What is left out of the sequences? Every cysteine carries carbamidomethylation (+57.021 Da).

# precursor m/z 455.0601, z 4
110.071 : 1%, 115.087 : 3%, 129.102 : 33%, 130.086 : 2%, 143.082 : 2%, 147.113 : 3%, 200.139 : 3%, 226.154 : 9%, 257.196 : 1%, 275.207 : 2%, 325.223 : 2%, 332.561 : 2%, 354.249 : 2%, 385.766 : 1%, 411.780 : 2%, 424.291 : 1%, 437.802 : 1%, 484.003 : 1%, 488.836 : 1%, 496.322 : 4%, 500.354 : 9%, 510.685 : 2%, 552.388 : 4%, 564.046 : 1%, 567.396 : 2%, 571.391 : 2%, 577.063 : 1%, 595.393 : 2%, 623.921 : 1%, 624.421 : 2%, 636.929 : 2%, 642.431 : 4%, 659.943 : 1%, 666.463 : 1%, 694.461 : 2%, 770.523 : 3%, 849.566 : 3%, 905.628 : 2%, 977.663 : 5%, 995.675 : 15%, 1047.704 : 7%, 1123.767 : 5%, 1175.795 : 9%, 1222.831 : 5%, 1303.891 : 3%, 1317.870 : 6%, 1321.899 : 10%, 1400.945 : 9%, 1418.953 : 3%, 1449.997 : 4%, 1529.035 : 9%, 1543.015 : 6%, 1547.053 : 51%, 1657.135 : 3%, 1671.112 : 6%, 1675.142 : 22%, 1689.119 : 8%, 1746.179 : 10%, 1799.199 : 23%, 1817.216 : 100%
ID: AAKPKVVKPKKAAPKKK
Probability correct: 99%
Modifications: none
Molecular formula: C85H157N25O18
Calculated monoisotopic mass: 1816.2138 Da
Explained intensity: 82%
Bonds covered: 14 of 16
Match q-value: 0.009
Organism: Homo sapiens
Fragment matches: a2 (115.087) | y1-H2O (129.102) | y1-NH3 (130.086) | b2 (143.082) | y1 (147.113) | internal-AK (200.139) | internal-KP (226.154) | y2-H2O (257.196) | y2 (275.207) | internal-PKV (325.223) | y9+++ (332.561) | internal-KPK (354.249) | y7++ (385.766) | b8++ (411.780) | internal-PKVV (424.291) | y13+++ (484.003) | b5 (496.322) | y4 (500.354) | internal-PKVVK (552.388) | a6 (567.396) | y5 (571.391) | b6 (595.393) | b12++ (623.921) | y6 (642.431) | a7 (666.463) | b7 (694.461) | y7 (770.523) | y9 (995.675) | b10 (1047.704) | y10 (1123.767) | b11 (1175.795) | y11 (1222.831) | b13 (1317.870) | y12 (1321.899) | y13 (1449.997) | b15 (1543.015) | y14 (1547.053) | b16 (1671.112) | y15 (1675.142) | y16 (1746.179) | prec (1817.216)

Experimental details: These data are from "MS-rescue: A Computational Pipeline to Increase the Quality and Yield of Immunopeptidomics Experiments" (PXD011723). Material from Homo sapiens was analysed. Immunopeptidomics of the Jurkat T-cell leukemia line, in which HLA class I peptides were isolated after cell lysis with different detergents at concentrations above or below their critical micelle concentration. The data serve to test a computational pipeline that refines peptide-spectrum assignment using the HLA allele binding specificities of the cell line. Detergent lysis, W6/32 anti-HLA class I immunoprecipitation, acid elution, reversed-phase prefractionation pooled into two fractions (odd/even), nano-UPLC-MS/MS on Orbitrap Fusion Lumos, unspecific cleavage, label-free. Digestion enzyme: none used. The data come from Orbitrap Fusion Lumos.